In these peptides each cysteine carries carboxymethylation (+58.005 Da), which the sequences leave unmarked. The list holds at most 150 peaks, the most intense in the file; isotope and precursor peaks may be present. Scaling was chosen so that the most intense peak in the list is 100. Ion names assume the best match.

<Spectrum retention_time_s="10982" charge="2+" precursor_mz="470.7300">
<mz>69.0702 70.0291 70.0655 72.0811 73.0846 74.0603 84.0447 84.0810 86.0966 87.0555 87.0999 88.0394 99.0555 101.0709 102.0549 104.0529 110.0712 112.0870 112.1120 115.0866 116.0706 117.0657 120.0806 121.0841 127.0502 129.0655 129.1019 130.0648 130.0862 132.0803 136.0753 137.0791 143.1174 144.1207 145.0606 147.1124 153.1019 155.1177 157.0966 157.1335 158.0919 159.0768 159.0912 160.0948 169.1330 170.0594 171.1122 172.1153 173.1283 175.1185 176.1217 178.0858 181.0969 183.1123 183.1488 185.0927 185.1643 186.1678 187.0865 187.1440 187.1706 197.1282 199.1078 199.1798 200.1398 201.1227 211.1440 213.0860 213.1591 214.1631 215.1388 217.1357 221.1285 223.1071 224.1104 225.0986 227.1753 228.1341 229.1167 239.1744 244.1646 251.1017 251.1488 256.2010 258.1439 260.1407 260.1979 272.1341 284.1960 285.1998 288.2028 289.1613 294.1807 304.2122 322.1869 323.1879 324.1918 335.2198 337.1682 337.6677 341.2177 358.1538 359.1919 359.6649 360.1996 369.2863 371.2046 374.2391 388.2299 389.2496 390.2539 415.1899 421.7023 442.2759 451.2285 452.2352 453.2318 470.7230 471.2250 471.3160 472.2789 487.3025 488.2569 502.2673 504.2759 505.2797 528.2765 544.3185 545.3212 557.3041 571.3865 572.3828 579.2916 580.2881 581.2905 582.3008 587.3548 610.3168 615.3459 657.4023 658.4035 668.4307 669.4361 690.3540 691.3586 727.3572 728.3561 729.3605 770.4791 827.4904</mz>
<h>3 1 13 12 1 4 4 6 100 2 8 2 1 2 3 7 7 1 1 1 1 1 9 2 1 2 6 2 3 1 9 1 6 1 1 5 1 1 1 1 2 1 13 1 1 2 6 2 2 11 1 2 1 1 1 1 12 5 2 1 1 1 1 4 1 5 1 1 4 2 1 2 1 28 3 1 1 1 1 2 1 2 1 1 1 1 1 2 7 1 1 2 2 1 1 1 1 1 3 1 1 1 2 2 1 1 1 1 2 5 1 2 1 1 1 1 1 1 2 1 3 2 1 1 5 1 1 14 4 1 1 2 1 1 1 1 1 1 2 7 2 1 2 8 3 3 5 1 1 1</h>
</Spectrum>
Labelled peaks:
* 74.06 = immonium T
* 86.10 = immonium L/I
* 87.10 = immonium L/I isotope
* 88.04 = immonium D
* 112.09 = immonium R-NH3
* 136.08 = immonium Y
* 137.08 = immonium Y isotope
* 158.09 = y1-NH3
* 159.09 = immonium W
* 160.09 = immonium W isotope
* 175.12 = y1
* 176.12 = y1 isotope
* 187.14 = int. TL-CO
* 197.13 = int. TL-H2O
* 215.14 = int. TL
* 223.11 = a2
* 224.11 = a2 isotope
* 251.10 = b2
* 288.20 = y2
* 337.17 = y5-NH3 2+
* 337.67 = y5-NH3 2+ isotope
* 389.25 = y3
* 390.25 = y3 isotope
* 504.28 = y4
* 505.28 = y4 isotope
* 690.35 = y5
* 691.36 = y5 isotope
Peptide call: SYWDTLR
Assignment confidence: 0.98
Elemental formula: C43H61N11O13
Calculated mass: 939.4450 Da
Intensity explained: 44%
Bond coverage: 5 of 6
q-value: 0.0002
Stretches of unproven order: S1-Y2

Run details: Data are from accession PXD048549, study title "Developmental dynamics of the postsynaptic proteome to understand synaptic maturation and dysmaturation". Species in the dataset: Callithrix jacchus and Mus musculus. Sample details: health: normal; time: adult; extract: postsynaptic density fraction. Proteins were proteolysed with trypsin. Instrument and fragmentation method: Q Exactive HF-X, HCD.